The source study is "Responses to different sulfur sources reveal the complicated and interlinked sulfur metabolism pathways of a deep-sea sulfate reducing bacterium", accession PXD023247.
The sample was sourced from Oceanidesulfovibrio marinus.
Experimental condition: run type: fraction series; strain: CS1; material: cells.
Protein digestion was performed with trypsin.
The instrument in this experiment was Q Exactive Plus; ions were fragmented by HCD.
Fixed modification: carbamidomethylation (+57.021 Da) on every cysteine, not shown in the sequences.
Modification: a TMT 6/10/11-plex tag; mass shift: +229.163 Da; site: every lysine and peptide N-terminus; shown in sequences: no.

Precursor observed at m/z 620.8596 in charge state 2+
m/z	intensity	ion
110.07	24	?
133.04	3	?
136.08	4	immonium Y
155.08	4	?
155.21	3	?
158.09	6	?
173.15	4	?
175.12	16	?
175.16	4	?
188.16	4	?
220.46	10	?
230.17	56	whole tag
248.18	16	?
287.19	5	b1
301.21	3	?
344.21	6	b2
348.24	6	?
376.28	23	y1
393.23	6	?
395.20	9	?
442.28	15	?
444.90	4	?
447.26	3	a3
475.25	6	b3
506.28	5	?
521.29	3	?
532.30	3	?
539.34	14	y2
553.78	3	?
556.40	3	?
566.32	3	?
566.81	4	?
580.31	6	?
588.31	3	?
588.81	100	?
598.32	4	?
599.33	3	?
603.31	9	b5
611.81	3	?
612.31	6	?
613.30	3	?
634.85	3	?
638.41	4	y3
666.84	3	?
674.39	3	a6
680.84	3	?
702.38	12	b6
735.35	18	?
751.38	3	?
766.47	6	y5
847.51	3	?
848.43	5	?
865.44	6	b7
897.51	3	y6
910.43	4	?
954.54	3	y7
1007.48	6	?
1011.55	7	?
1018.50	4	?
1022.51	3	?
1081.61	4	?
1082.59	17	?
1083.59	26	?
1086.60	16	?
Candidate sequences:
1. GGMGAVYK, near certain, 99%
Modified residues: only the fixed ones | Calculated monoisotopic mass: 1239.7051 Da | Backbone bonds with an ion: 6 of 7 | Order taken from the database: G4-A5